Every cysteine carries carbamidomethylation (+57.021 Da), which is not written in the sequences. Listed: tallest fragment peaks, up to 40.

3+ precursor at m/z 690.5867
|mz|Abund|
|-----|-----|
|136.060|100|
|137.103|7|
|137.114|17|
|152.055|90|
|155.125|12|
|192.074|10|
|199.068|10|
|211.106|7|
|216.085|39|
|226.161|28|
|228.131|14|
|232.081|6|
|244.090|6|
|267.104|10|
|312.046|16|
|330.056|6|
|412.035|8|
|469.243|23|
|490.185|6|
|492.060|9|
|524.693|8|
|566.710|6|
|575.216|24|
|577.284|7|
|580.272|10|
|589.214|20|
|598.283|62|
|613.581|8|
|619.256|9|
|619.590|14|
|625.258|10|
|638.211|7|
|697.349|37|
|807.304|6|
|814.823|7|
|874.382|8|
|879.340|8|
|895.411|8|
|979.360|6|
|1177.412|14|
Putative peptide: VQEHEDS(ph)GDS(ph)EVENEAK(+8) (confidence 0.99)
Mods: phosphorylation on S7, phosphorylation on S10 and a heavy SILAC label on K17
Elemental formula: C69[13C]6H118N20[15N]2O42P2
Calculated monoisotopic mass: 2068.7391 Da
Bonds covered: 6 of 16
Source protein: U3 small nucleolar RNA-associated protein 18 homolog (UTP18, Q9Y5J1)
Observed mass: 2068.738 Da
Fragment assignments: 137.114 y1-H2O | 155.125 y1 | 211.106 b2-NH3 | 226.161 y2 | 228.131 b2 | 469.243 y4 | 490.185 b9-H3PO4^2 | 580.272 y5-H2O | 598.283 y5 | 697.349 y6 | 895.411 y8-H3PO4 | 979.360 b9-H3PO4

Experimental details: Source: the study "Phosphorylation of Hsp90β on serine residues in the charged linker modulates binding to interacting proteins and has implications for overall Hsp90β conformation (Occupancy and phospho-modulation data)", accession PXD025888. The sample originates from Homo sapiens. The instrument used was Orbitrap Fusion.